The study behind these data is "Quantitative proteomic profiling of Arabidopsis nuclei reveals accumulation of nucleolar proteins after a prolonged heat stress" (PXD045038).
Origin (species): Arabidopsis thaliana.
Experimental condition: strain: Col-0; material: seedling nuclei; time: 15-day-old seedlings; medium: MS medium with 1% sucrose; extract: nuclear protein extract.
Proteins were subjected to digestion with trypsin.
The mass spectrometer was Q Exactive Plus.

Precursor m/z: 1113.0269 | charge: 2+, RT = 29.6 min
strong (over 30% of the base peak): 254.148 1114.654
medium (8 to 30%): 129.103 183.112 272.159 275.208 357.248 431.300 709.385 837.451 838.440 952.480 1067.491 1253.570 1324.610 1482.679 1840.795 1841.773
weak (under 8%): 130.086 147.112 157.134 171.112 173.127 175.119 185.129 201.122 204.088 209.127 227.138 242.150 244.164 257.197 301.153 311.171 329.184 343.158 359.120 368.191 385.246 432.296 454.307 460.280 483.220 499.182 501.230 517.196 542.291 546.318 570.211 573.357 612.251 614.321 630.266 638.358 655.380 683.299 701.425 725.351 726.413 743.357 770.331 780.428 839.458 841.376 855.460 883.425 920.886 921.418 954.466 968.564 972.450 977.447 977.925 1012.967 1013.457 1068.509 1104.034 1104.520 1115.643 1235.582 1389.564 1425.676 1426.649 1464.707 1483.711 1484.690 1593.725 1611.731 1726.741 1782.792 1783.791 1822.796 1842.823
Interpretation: LSAIGGDEGTAWDDGAYDGVKK
Assignment confidence: firm
PTMs: none | Error: +4.9 ppm | Bond coverage: 19 of 21 | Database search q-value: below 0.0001 | Order not shown by the fragments: L1-S2, G19-V20
Interpreted peaks:
m/z 129.103: y1-H2O
m/z 130.086: y1-NH3
m/z 147.112: y1
m/z 157.134: int. AI-CO
m/z 171.112: int. IG
m/z 173.127: a2
m/z 183.112: b2-H2O
m/z 185.129: int. AI
m/z 201.122: b2
m/z 242.150: int. AIG
m/z 244.164: a3
m/z 254.148: b3-H2O
m/z 257.197: y2-H2O
m/z 272.159: b3
m/z 275.208: y2
m/z 329.184: int. SAIG
m/z 343.158: int. IGGD
m/z 357.248: y3-NH3
m/z 359.120: int. GGDE
m/z 385.246: b4
m/z 431.300: y4
m/z 546.318: y5
m/z 614.321: b7
m/z 709.385: y6
m/z 725.351: b8-H2O
m/z 743.357: b8
m/z 780.428: y7
m/z 837.451: y8
m/z 883.425: b10-H2O
m/z 920.886: y18++
m/z 952.480: y9
m/z 954.466: b11-H2O
m/z 972.450: b11
m/z 977.447: y19++
m/z 1012.967: y20++
m/z 1067.491: y10
m/z 1104.034: prec-H2O++
m/z 1104.520: prec-NH3++
m/z 1235.582: y11-H2O
m/z 1253.570: y11
m/z 1324.610: y12
m/z 1425.676: y13
m/z 1482.679: y14
m/z 1593.725: y15-H2O
m/z 1611.731: y15
m/z 1726.741: y16
m/z 1783.791: y17
m/z 1822.796: y18-H2O
m/z 1840.795: y18